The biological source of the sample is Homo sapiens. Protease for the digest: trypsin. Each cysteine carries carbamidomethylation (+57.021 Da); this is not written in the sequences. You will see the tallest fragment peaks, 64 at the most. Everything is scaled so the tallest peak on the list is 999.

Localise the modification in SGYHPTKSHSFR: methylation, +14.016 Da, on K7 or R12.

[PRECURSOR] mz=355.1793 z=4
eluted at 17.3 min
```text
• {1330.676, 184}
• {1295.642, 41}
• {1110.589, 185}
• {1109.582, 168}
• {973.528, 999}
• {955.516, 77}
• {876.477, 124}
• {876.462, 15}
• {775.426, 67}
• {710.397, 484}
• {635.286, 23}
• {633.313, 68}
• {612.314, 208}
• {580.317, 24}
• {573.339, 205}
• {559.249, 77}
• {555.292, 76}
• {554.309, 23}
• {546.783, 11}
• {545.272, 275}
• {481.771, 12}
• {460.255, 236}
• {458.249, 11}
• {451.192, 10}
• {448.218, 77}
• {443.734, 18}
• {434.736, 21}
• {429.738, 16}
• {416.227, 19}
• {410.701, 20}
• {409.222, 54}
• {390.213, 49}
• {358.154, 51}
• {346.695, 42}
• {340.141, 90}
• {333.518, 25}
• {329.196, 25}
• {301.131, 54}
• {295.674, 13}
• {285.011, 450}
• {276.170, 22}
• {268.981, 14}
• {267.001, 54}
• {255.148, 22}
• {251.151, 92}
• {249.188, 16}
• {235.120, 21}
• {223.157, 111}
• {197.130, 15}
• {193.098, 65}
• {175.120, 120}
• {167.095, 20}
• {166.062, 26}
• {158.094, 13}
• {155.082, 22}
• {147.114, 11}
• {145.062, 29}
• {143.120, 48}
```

There is a fit between y1 at 175.120, y3 at 409.222 and y5 at 633.313 and K7, and none between y1 at 175.120, y3 at 409.222 and y5 at 633.313 and R12. K7 is the site: SGYHPTK(me)SHSFR.

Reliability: 90%
Fragment annotation: y8 = 973.528, y9 = 1110.589, y11 = 1330.676, y7 = 876.477, y1 = 175.120, y8-H2O = 955.516, y5 = 633.313, y6 = 775.426, y3 = 409.222, GYH internal = 358.154, b2 = 145.062, y7-H2O^2 = 429.738, y1-NH3 = 158.094